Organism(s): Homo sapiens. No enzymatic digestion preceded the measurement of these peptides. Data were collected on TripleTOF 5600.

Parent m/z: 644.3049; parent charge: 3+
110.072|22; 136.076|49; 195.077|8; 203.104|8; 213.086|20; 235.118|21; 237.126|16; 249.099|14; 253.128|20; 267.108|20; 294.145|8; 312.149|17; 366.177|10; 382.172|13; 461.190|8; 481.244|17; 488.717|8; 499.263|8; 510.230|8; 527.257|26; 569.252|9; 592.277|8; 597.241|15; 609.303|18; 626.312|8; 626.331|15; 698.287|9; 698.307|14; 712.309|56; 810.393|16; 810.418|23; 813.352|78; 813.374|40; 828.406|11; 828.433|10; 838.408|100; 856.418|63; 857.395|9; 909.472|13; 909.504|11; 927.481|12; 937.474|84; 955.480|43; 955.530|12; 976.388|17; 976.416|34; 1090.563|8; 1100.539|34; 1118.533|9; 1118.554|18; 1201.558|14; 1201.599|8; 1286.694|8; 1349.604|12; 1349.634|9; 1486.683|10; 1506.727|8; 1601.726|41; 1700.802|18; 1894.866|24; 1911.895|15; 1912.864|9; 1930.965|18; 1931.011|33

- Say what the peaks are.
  {"110.072": "imm(H)", "136.076": "imm(Y)", "203.104": "a2", "213.086": "b2-H2O", "235.118": "y2-H2O", "249.099": "int. EH-H2O", "253.128": "y2", "267.108": "int. EH", "366.177": "int. VEH", "382.172": "y3", "481.244": "y4", "488.717": "y8++", "527.257": "int. PRSGE", "592.277": "y5-NH3", "609.303": "y5", "712.309": "y6", "813.352": "y7", "838.408": "b8-H2O", "856.418": "b8", "937.474": "b9-H2O", "955.480": "b9", "976.416": "y8", "1100.539": "b10-H2O", "1118.554": "b10", "1201.599": "b11-H2O", "1486.683": "y13-H2O", "1601.726": "y14", "1700.802": "y15"}

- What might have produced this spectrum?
  * ETVPRSGEVYTCQVEHP (99%)

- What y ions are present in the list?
  y2, y3, y4, y5, y6, y7, y8, y14 and y15.

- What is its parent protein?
  HLA class II histocompatibility antigen, DRB1 beta chain (HLA-DRB1, P01911), residues 191 to 207 (shared; other genes: 3).

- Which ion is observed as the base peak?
  mz=838.408; ion=b8-H2O; description=the first 8 residues (ETVPRSGE), charge 1+ after loss of water